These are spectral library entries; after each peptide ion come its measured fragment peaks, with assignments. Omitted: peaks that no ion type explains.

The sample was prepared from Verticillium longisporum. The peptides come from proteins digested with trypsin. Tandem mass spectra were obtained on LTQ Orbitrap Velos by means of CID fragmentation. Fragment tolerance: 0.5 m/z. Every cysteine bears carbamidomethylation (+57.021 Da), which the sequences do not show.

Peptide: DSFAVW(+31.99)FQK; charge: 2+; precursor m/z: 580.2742
BEGIN PEAKS
203.09:3 "b2"
275.21:4 "y2"
332.17:19 "b3-H2O"
350.23:13 "b3"
403.08:7 "b4-H2O"
404.09:1 "b4-H2O iso1"
405.16:3 "y3-NH3"
421.17:33 "b4"
479.37:62 "y7++"
492.20:3 "a5"
502.31:19 "b5-H2O"
520.17:42 "b5"
522.88:3 "y8++"
571.43:32 "precursor-H2O++"
640.38:100 "y4"
720.29:7 "b6-H2O"
722.36:3 "y5-NH3"
738.22:11 "b6"
739.43:69 "y5"
740.42:2 "y5 iso1"
793.47:2 "y6-NH3"
810.41:67 "y6"
867.36:2 "b7-H2O"
885.37:8 "b7"
957.51:17 "y7"
1013.30:17 "b8"
END PEAKS
Probability: 90%